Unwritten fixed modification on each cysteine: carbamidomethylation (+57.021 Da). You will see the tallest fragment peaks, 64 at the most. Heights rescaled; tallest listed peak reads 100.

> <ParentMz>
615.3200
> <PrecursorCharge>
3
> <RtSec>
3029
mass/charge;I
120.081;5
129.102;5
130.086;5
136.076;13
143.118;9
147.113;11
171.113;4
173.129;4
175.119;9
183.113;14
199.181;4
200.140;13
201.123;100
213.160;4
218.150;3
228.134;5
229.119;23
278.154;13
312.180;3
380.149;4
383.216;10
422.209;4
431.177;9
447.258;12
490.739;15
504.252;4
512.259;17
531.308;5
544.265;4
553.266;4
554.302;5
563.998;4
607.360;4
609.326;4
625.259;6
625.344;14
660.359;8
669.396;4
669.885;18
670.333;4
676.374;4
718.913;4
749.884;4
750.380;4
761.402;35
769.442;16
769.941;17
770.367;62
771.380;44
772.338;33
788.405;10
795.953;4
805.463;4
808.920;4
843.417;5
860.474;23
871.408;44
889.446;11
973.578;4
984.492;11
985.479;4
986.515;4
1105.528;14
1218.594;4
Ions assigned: y1 +R 175.12, y2 +H 312.18, y3 +A 383.22, y4 +E 512.26, y5 +L 625.34, y6 +Y 788.41, y7 +T 889.45, y9 +SE 1105.53, y9++ 553.27, y14++ 808.92, b2 +QV 228.13, y6-NH3 771.38, y9-H2O++ 544.27, y13-H2O++ 750.38, a2 200.14, prec-H2O+++ 609.33, immonium Y 136.08
Leading candidate: QVVQ(deam)GLLSETYLEAHR
ID confidence: 0.85
Next best: Q(deam)VVQGLLSETYLEAHR (0.10)
Mods: deamidation on Q4; Calculated mass: 1842.9476 Da; Backbone bonds with an ion: 9 of 15; Protein match: DNA replication licensing factor MCM7 (MCM7, P33993); Residues: 287-302; Species: Homo sapiens; Neutral mass: 1842.938 Da

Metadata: Material from Homo sapiens was analysed. Cleavage enzyme: trypsin. Acquired with HCD fragmentation.